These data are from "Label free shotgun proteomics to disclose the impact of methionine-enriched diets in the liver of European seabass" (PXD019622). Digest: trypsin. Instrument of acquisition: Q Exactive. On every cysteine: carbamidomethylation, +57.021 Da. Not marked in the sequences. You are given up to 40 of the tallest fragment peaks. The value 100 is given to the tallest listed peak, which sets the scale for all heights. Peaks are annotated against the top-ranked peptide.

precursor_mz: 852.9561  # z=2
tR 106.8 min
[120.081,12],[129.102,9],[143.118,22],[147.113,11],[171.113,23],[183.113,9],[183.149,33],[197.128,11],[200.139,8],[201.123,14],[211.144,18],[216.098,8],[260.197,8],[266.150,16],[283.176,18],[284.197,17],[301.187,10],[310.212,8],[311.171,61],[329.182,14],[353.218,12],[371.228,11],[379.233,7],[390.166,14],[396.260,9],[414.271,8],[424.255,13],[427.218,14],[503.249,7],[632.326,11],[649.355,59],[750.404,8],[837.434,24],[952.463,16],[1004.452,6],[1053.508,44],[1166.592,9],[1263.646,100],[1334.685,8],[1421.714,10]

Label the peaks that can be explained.
129.102	y1-H2O
143.118	a2
147.113	y1
171.113	b2
183.113	internal LS-H2O
183.149	internal PI-CO
201.123	internal LS
211.144	internal PI
260.197	y2
284.197	b3
353.218	b4-H2O
371.228	b4
390.166	internal PYE
424.255	b5-H2O
427.218	internal PITD
503.249	internal PYEL
632.326	y11++
649.355	y5
750.404	y6
837.434	y7
952.463	y8
1053.508	y9
1166.592	y10
1263.646	y11
1334.685	y12
1421.714	y13

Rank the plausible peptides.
{"GLLSAPITDSTPYELK": "99%"}

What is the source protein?
N-acyl-aromatic-L-amino acid amidohydrolase (LOC127354678, A0A8C4E6Q7), residues 73 to 88.

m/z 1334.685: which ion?
The m/z 1334.685 peak is y12, meaning the last 12 residues (APITDSTPYELK), charge 1+.

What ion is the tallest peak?
The peak at m/z 1263.646 is y11: the last 11 residues (PITDSTPYELK), charge 1+.

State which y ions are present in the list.
y1, y2, y5, y6, y7, y8, y9, y10, y11, y12 and y13.